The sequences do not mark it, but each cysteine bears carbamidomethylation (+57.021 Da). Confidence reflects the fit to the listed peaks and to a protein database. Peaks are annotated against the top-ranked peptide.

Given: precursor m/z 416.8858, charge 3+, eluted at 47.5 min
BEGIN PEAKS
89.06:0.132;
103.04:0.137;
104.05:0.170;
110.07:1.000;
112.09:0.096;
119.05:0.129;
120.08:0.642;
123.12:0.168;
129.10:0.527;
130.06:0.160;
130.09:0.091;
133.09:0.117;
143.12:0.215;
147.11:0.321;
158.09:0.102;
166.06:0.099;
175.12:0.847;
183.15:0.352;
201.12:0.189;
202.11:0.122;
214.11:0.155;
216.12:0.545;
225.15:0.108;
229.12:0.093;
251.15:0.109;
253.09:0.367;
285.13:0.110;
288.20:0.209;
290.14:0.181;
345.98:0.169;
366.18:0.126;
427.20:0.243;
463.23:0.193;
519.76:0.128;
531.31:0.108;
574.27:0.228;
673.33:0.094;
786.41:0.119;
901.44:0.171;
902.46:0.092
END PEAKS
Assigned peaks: y1 = 175.12; y2 = 290.14; y3 = 427.20; y3^2 = 214.11; y4 = 574.27; y5 = 673.33; y6 = 786.41; y7 = 901.44; y8^2 = 519.76; b4 = 463.23; y1-NH3 = 158.09; a2 = 183.15; DL-CO internal = 201.12; DL internal = 229.12; LH internal = 251.15; HD internal = 253.09; FH internal = 285.13; LHD internal = 366.18; H immonium = 110.07; R-NH3 immonium = 112.09; F immonium = 120.08
Plausible peptides:
1. PLHDLVFHDR, 99%
Modifications: none
Chemical formula: C57H85N17O15
Calculated mass: 1247.6411 Da
Cleavages seen: 8 of 9
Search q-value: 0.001
Precursor neutral mass: 1247.636 Da
Stretches of unproven order: P1-L2

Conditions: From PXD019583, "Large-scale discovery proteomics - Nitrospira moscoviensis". Species: Nitrospira moscoviensis. The sample: run type: fraction series; strain: M-1; genome: NZ_CP011801.1; material: cells; medium: NOB mineral salts medium with nitrite; setting: membrane bioreactor, steady state; extract: soluble protein fraction, high pH reversed-phase fractionated; fraction: high pH fraction 6. The digest was prepared with trypsin. The instrument was Q Exactive.